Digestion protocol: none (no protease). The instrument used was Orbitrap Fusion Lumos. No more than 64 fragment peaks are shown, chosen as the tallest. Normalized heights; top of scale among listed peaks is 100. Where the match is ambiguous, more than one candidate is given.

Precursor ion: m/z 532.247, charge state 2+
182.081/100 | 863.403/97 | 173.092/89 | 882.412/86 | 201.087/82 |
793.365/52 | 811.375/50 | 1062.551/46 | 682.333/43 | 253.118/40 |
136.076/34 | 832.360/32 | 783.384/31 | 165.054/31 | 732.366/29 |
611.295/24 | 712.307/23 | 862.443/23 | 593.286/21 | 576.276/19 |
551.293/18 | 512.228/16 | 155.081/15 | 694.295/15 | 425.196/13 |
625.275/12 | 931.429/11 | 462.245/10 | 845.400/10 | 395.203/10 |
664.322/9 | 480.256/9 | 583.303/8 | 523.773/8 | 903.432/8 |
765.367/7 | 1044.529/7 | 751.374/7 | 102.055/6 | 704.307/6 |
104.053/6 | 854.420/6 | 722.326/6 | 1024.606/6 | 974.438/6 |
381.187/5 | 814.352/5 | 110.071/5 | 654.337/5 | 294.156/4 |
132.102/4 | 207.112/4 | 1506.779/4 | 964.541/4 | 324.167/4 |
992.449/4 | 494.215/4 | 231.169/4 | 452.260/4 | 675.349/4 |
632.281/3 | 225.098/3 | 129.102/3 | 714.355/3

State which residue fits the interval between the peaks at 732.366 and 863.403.
Gap of 131.037 observed, consistent with residue mass 131.040 for methionine (M).

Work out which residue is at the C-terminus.
Y = tyrosine.

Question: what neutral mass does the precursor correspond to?
The calculation (m/z − 1.00728) × 2 returns 1062.479 Da.

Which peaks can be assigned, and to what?
imm. E (102.055) | imm. M (104.053) | imm. H (110.071) | imm. Y (136.076) | a_2 (173.092) | y_1 (182.081) | b_2 (201.087) | int(HS) (225.098) | y_2 (253.118) | int(GVH) (294.156) | int(VHS) (324.167) | int(GVHS) (381.187) | int(HSVA) (395.203) | int(MGVH) (425.196) | y_5 (576.276) | b_6 (625.275) | y_6 (675.349) | b_7-H2O (694.295) | b_7 (712.307) | y_7-H2O (714.355) | y_7 (732.366) | a_8 (783.384) | b_8-H2O (793.365) | b_8 (811.375) | y_8-H2O (845.400) | a_9 (854.420) | y_8 (863.403) | b_9 (882.412) | y_9-H2O (974.438) | y_9 (992.449)

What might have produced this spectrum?
AEMGVHSVAY
Conf.: near certain, 99%
Likely interfering peptide: AESERMQVL/2 at m/z 531.77, with y_1 (132.102) | y_2 (231.169) | b_6 (704.307) | b_7 (832.360) | y_7 (862.443) | b_8 (931.429)